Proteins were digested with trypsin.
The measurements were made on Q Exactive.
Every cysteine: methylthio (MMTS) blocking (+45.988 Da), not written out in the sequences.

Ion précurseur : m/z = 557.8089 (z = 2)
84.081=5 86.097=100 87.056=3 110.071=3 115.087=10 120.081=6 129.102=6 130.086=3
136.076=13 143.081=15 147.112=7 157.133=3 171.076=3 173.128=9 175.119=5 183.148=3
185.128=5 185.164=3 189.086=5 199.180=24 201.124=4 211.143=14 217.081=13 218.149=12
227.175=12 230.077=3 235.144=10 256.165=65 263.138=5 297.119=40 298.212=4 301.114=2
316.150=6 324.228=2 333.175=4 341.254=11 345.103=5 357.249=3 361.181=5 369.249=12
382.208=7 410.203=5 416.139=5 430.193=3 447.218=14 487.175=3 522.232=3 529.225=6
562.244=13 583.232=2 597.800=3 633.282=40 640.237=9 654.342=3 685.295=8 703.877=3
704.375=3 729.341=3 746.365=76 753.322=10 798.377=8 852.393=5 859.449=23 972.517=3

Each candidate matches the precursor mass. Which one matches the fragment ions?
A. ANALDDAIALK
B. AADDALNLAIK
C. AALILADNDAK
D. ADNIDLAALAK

Option C, AALILADNDAK. Matched b and y ions stand at 1 for A, 3 for B, 11 for C and 4 for D.

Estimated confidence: confident
Fragment matches:
immonium K-NH3 84.081
immonium L/I 86.097
immonium N 87.056
a(2) 115.087
y(1)-H2O 129.102
y(1)-NH3 130.086
b(2) 143.081
y(1) 147.112
internal AL-CO 157.133
internal AL 185.128
internal LI-CO 199.180
y(2)-NH3 201.124
y(2) 218.149
internal LI 227.175
internal DN 230.077
b(3) 256.165
internal ALI 298.212
internal ADN 301.114
y(3)-NH3 316.150
y(3) 333.175
a(4) 341.254
internal DND 345.103
b(4) 369.249
internal ADND 416.139
y(4)-NH3 430.193
y(4) 447.218
y(5) 562.244
y(6) 633.282
y(7)-NH3 729.341
y(7) 746.365
y(8) 859.449